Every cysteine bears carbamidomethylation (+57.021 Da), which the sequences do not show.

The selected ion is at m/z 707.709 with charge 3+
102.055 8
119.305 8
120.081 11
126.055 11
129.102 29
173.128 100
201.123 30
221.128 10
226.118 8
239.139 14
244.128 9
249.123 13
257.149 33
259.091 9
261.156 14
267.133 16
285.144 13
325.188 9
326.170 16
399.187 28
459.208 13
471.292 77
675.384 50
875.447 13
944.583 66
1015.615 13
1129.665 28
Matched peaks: 261.16: y2; 471.29: y4; 675.38: y6; 201.12: b2; 459.21: b4; 129.10: y1-H2O; 244.13: y2-NH3; 173.13: a2; 259.09: EE internal; 325.19: PLN internal; 102.06: immonium E; 120.08: immonium F
Ranked matches: {"SLEEIFDKLEEIGFPLNK": 0.90}
PTMs: none
Calculated monoisotopic mass: 2120.1041 Da
Share of listed intensity explained: 55%
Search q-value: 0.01
Source protein: DNA-directed RNA polymerase subunit alpha (rpoA, B9L6T7)
Protein positions: 293-310
Precursor neutral mass: 2120.105 Da
Stretches of unproven order: S1-L2, I5-I12, G13-F14, P15-L16, N17-K18

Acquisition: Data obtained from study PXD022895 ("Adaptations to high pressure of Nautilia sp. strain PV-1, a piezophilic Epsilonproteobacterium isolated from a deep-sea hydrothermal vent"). The sample material stems from Nautilia sp. PV-1. Sample conditions: strain: PV-1; material: cells; genome: NZ_CP026530. The protease here was trypsin. The instrument was Q Exactive HF.